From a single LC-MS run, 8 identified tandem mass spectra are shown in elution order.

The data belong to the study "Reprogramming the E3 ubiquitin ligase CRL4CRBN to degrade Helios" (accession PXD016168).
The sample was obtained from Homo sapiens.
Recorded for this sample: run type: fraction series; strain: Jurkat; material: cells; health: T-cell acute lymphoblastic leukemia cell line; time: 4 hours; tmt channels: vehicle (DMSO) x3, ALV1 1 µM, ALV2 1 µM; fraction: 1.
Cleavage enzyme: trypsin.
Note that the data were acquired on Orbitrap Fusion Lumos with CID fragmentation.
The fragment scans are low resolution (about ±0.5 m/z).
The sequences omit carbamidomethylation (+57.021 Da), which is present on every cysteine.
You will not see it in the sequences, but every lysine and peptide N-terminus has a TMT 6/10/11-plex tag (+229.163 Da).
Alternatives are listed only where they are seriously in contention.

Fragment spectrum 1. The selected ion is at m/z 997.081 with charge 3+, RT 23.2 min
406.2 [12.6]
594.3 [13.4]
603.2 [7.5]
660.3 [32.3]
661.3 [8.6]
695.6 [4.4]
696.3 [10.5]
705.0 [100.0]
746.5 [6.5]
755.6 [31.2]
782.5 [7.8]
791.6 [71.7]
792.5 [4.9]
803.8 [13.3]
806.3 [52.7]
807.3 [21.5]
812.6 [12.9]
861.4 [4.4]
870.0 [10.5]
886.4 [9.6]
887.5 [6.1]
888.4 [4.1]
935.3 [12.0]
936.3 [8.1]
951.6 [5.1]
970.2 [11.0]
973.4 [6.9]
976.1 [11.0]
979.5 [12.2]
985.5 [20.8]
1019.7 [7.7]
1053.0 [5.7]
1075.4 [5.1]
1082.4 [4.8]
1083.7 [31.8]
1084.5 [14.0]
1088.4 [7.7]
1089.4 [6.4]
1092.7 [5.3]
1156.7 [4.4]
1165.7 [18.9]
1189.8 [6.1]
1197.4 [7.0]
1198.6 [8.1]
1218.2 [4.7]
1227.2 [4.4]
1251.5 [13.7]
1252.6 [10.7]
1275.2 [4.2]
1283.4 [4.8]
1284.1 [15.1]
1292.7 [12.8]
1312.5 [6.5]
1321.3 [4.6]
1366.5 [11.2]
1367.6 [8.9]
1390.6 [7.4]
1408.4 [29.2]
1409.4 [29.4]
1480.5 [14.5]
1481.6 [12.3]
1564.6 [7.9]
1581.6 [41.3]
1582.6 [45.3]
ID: QNSTPESDYDNTPNDM[Oxidation]EPDGMGSSR
Reliability: 99%
Other possibilities: nothing close
Fragment annotation: 406.2 -> y4 | 594.3 -> y6 | 806.3 -> y8 | 935.3 -> y9 | 1082.4 -> y10 | 1197.4 -> y11 | 1408.4 -> y13 | 705.0 -> y13^2 | 755.6 -> y14^2 | 812.6 -> y15^2 | 870.0 -> y16^2 | 1165.7 -> y21^2 | 660.3 -> b4 | 886.4 -> b6 | 973.4 -> b7 | 1088.4 -> b8 | 1251.5 -> b9 | 1366.5 -> b10 | 1480.5 -> b11 | 1581.6 -> b12 | 791.6 -> b12^2 | 1092.7 -> b17^2 | 1198.6 -> b19^2 | 1227.2 -> b20^2 | 1292.7 -> b21^2 | 1390.6 -> y13-H2O | 1564.6 -> b12-NH3 | 782.5 -> b12-H2O^2 | 1083.7 -> b17-H2O^2 | 1283.4 -> b21-H2O^2 | 803.8 -> y15-NH3^2 or y15-H2O^2 | 661.3 -> b4 iso1 | 807.3 -> y8 iso1 | 887.5 -> b6 iso1 | 936.3 -> y9 iso1 | 1089.4 -> b8 iso1 | 1252.6 -> b9 iso1 | 1367.6 -> b10 iso1 | 1409.4 -> y13 iso1 | 1481.6 -> b11 iso1 | 1582.6 -> b12 iso1

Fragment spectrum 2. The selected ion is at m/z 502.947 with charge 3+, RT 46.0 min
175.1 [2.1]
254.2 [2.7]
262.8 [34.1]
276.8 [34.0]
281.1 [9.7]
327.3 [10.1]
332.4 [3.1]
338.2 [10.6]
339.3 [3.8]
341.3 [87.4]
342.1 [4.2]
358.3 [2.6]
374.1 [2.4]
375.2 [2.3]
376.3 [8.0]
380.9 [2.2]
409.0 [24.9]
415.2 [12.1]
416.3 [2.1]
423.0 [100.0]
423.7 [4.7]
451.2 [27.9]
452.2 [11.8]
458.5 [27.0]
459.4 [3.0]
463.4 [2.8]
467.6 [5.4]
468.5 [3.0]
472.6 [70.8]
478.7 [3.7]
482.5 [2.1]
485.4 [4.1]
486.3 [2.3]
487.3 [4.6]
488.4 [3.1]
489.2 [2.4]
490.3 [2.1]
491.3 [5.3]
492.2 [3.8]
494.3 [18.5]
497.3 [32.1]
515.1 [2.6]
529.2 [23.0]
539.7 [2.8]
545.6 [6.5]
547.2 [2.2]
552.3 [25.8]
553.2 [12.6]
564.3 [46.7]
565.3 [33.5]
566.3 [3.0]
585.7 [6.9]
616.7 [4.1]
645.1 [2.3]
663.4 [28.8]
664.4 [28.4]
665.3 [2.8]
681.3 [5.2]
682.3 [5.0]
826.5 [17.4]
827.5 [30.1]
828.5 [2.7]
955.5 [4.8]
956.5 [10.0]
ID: QGHEYVILYR
Reliability: 99%
Other possibilities: nothing close
Fragment annotation: 175.1 -> y1 | 338.2 -> y2 | 451.2 -> y3 | 564.3 -> y4 | 663.4 -> y5 | 826.5 -> y6 | 955.5 -> y7 | 358.3 -> b1 | 415.2 -> b2 | 552.3 -> b3 | 276.8 -> b3^2 | 681.3 -> b4 | 341.3 -> b4^2 | 423.0 -> b5^2 | 472.6 -> b6^2 | 529.2 -> b7^2 | 497.3 -> prec-H2O^3 | 416.3 -> b2 iso1 | 553.2 -> b3 iso1

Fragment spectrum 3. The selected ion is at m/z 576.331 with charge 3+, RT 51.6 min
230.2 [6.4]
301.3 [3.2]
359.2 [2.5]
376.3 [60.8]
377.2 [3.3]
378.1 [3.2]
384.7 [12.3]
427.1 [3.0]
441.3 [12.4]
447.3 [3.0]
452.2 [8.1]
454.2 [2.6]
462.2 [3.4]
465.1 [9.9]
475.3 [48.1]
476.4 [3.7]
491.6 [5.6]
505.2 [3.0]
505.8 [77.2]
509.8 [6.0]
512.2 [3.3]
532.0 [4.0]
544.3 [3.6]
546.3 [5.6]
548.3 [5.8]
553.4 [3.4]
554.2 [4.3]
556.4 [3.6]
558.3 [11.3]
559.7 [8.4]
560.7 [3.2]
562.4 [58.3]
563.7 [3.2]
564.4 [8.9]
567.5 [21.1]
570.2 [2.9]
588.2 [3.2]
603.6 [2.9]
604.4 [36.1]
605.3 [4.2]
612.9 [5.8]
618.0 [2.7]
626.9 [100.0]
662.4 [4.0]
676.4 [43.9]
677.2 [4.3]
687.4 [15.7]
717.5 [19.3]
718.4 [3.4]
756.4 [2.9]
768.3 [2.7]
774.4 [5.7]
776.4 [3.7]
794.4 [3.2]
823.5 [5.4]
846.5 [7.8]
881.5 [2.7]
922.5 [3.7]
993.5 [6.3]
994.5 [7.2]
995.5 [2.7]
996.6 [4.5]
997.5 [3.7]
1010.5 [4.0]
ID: SHQADLELEVK
Reliability: 99%
Other possibilities: nothing close
Fragment annotation: 376.3 -> y1 | 475.3 -> y2 | 604.4 -> y3 | 717.5 -> y4 | 846.5 -> y5 | 454.2 -> b2 | 768.3 -> b5 | 384.7 -> b5^2 | 881.5 -> b6 | 441.3 -> b6^2 | 1010.5 -> b7 | 505.8 -> b7^2 | 562.4 -> b8^2 | 626.9 -> b9^2 | 676.4 -> b10^2 | 465.1 -> y10-H2O^3 | 564.4 -> b3-H2O or y8-H2O^2 | 377.2 -> y1 iso1 | 476.4 -> y2 iso1 | 605.3 -> y3 iso1 | 718.4 -> y4 iso1

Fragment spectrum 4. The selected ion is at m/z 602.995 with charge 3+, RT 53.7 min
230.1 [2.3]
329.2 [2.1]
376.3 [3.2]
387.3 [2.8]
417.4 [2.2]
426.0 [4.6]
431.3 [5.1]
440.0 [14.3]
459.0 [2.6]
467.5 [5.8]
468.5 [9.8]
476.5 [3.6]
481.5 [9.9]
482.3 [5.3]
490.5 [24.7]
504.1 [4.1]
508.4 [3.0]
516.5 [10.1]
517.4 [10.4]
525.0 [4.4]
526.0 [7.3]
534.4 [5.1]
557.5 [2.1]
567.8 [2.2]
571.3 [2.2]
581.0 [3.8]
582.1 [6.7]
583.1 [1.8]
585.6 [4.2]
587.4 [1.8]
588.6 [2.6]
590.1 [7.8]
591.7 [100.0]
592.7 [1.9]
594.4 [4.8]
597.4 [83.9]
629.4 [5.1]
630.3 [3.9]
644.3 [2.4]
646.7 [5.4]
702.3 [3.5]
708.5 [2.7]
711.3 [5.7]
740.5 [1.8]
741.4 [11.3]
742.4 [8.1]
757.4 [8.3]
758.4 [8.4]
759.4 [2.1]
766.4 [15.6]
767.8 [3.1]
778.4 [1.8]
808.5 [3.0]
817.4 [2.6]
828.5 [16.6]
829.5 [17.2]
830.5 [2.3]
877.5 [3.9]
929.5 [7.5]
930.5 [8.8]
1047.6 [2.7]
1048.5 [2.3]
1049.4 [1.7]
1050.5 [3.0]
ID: YYANHTAQIEIVR
Reliability: 99%
Other possibilities: nothing close
Fragment annotation: 387.3 -> y3 | 629.4 -> y5 | 757.4 -> y6 | 828.5 -> y7 | 929.5 -> y8 | 741.4 -> b4 | 440.0 -> b5^2 | 490.5 -> b6^2 | 1050.5 -> b7 | 481.5 -> b6-H2O^2 | 758.4 -> b11-H2O^2 | 597.4 -> prec-H2O^3

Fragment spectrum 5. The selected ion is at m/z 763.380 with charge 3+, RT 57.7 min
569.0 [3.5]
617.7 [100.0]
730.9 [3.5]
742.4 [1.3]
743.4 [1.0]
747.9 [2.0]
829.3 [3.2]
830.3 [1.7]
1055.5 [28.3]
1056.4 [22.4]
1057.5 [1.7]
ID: EEEPDPEPPPVTPQVGEGR
Reliability: 90%
Other possibilities: nothing close
Fragment annotation: 742.4 -> y7 | 569.0 -> y11^2 | 617.7 -> y12^2 | 730.9 -> y14^2 | 829.3 -> b5 | 1055.5 -> b7 | 830.3 -> b5 iso1 | 1056.4 -> b7 iso1

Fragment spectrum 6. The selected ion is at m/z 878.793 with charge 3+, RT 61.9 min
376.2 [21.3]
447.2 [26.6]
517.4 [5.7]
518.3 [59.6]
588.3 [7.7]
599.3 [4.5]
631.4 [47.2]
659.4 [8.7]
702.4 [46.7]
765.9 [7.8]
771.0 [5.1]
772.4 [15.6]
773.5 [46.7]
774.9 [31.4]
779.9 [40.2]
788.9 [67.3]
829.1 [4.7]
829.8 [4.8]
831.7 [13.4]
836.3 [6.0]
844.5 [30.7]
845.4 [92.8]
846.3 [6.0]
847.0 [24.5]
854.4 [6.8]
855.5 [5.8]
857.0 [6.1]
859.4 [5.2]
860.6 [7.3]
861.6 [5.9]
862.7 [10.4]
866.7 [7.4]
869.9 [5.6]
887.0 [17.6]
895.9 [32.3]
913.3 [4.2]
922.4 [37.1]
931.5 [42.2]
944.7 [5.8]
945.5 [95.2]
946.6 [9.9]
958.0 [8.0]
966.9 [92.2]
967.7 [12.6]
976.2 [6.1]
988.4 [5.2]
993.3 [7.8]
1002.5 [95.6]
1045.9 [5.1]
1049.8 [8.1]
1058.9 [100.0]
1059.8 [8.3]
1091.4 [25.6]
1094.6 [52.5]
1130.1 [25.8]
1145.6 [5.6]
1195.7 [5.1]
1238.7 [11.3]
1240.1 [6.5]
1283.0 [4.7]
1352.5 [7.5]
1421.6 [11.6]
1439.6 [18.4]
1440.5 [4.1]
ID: DSGVASTEDSSSSHITAAAIAAK
Reliability: 99%
Other possibilities: nothing close
Fragment annotation: 376.2 -> y1 | 447.2 -> y2 | 518.3 -> y3 | 631.4 -> y4 | 702.4 -> y5 | 773.5 -> y6 | 844.5 -> y7 | 945.5 -> y8 | 1195.7 -> y10 | 772.4 -> y14^2 | 829.8 -> y15^2 | 988.4 -> y18^2 | 1145.6 -> y22^2 | 588.3 -> b4 | 659.4 -> b5 | 1091.4 -> b9 | 1352.5 -> b12 | 1439.6 -> b13 | 788.9 -> b14^2 | 845.4 -> b15^2 | 895.9 -> b16^2 | 931.5 -> b17^2 | 966.9 -> b18^2 | 1002.5 -> b19^2 | 1058.9 -> b20^2 | 1094.6 -> b21^2 | 1130.1 -> b22^2 | 1421.6 -> b13-H2O | 779.9 -> b14-H2O^2 | 887.0 -> b16-H2O^2 | 922.4 -> b17-H2O^2 | 958.0 -> b18-H2O^2 | 946.6 -> y8 iso1 | 1440.5 -> b13 iso1

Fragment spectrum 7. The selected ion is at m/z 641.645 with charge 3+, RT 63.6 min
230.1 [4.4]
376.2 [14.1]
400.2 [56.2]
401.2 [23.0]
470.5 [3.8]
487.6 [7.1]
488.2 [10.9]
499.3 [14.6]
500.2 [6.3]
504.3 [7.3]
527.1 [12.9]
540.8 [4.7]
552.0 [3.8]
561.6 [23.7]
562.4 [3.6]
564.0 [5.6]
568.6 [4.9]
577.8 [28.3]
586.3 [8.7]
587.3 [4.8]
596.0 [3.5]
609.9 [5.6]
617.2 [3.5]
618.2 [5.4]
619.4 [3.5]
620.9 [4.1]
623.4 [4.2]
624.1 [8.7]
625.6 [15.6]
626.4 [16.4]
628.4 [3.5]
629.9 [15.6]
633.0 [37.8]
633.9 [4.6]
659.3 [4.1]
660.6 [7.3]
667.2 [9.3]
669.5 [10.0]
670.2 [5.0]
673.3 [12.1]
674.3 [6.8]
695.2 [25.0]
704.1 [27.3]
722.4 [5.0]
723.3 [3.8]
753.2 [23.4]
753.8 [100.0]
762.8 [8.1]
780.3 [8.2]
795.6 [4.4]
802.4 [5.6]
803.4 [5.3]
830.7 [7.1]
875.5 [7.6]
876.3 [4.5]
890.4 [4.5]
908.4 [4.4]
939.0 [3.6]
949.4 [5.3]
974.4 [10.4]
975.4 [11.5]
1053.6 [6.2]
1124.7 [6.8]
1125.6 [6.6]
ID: EEEEEVFESSVPQR
Reliability: 90%
Other possibilities: nothing close
Fragment annotation: 400.2 -> y3 | 499.3 -> y4 | 586.3 -> y5 | 673.3 -> y6 | 802.4 -> y7 | 949.4 -> y8 | 488.2 -> b2 | 617.2 -> b3 | 974.4 -> b6 | 561.6 -> b7^2 | 625.6 -> b8^2 | 669.5 -> b9^2 | 762.8 -> b11^2 | 753.2 -> b11-H2O^2 | 500.2 -> y4 iso1 | 674.3 -> y6 iso1

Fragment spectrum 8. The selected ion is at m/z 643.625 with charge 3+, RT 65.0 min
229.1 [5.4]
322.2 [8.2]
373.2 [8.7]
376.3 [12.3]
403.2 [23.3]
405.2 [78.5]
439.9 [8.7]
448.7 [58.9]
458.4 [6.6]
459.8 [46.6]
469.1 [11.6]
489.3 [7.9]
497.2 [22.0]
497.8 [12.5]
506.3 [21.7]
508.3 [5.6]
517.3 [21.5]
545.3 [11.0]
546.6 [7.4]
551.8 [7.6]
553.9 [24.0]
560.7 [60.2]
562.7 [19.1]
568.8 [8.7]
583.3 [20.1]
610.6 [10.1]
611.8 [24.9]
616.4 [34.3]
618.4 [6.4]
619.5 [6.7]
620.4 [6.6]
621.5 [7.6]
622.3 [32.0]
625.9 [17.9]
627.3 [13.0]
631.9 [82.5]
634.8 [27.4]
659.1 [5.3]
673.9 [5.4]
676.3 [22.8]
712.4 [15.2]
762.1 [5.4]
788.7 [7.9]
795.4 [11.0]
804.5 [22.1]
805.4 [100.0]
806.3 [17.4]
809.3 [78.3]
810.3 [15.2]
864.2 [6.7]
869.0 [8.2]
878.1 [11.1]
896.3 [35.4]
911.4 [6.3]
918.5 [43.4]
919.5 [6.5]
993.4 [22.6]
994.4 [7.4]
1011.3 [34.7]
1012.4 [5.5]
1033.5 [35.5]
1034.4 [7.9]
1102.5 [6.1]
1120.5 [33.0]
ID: DISMEIDSPENM[Oxidation]M[Oxidation]R
Reliability: 99%
Other possibilities: nothing close
Fragment annotation: 322.2 -> y2 | 469.1 -> y3 | 583.3 -> y4 | 712.4 -> y5 | 809.3 -> y6 | 405.2 -> y6^2 | 896.3 -> y7 | 448.7 -> y7^2 | 1011.3 -> y8 | 506.3 -> y8^2 | 562.7 -> y9^2 | 627.3 -> y10^2 | 545.3 -> b3 | 676.3 -> b4 | 805.4 -> b5 | 403.2 -> b5^2 | 918.5 -> b6 | 459.8 -> b6^2 | 1033.5 -> b7 | 1120.5 -> b8 | 560.7 -> b8^2 | 673.9 -> b10^2 | 804.5 -> b12^2 | 878.1 -> b13^2 | 439.9 -> y7-H2O^2 | 993.4 -> y8-H2O | 497.2 -> y8-H2O^2 | 553.9 -> y9-H2O^2 | 618.4 -> y10-H2O^2 | 508.3 -> b7-H2O^2 | 1102.5 -> b8-H2O | 551.8 -> b8-H2O^2 | 795.4 -> b12-H2O^2 | 869.0 -> b13-H2O^2 | 517.3 -> a3 or b7^2 | 806.3 -> b5 iso1 | 810.3 -> y6 iso1 | 919.5 -> b6 iso1 | 1012.4 -> y8 iso1 | 1034.4 -> b7 iso1